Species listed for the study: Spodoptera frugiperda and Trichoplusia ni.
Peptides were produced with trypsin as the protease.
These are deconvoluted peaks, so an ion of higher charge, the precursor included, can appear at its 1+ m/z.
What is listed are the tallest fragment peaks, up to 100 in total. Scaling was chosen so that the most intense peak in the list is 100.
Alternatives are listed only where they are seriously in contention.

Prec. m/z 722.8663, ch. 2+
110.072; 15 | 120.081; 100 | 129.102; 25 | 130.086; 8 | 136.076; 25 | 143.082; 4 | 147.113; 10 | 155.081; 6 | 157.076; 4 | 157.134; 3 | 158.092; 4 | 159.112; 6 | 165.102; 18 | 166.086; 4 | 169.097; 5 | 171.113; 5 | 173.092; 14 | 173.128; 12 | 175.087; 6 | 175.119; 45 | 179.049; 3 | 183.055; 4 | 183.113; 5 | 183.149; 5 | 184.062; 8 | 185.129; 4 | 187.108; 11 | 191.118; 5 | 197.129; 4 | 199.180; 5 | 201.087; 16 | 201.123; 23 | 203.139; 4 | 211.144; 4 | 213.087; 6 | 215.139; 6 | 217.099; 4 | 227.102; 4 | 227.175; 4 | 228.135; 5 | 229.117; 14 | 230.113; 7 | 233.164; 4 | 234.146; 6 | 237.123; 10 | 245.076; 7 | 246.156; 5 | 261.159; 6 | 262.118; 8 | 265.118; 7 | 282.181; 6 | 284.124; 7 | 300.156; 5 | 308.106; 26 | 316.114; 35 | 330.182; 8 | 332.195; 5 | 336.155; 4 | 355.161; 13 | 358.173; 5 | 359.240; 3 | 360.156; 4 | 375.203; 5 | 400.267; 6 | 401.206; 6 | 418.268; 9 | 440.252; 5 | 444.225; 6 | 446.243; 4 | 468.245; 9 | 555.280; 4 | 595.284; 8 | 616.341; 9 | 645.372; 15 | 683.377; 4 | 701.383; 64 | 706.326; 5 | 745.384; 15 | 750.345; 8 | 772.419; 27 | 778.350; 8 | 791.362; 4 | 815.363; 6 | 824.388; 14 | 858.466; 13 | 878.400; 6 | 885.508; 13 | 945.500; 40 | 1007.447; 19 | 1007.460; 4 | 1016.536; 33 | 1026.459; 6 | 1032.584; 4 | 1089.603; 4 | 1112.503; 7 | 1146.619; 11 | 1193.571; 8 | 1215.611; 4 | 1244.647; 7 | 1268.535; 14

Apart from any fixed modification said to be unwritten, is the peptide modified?
No, none to report.

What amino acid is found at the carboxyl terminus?
Residue: arginine (R).

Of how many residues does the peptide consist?
Its length is 13 residues.

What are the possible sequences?
1. AEDLASLEQELAR - near certain, 99%

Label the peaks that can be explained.
175.12	y1
246.16	y2
359.24	y3
616.34	y5
745.38	y6
858.47	y7
945.50	y8
1016.54	y9
1244.65	y11
201.09	b2
316.11	b3
158.09	y1-NH3
173.09	a2
300.16	int. DLA

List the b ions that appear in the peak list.
b2 and b3.

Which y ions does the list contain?
y1, y2, y3, y5, y6, y7, y8, y9 and y11.

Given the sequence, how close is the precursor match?
Since the calculated m/z is 722.8675, the error works out to -1.7 ppm.

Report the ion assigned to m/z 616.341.
The annotation at m/z 616.341 is y5, which stands for the last 5 residues (QELAR), charge 1+.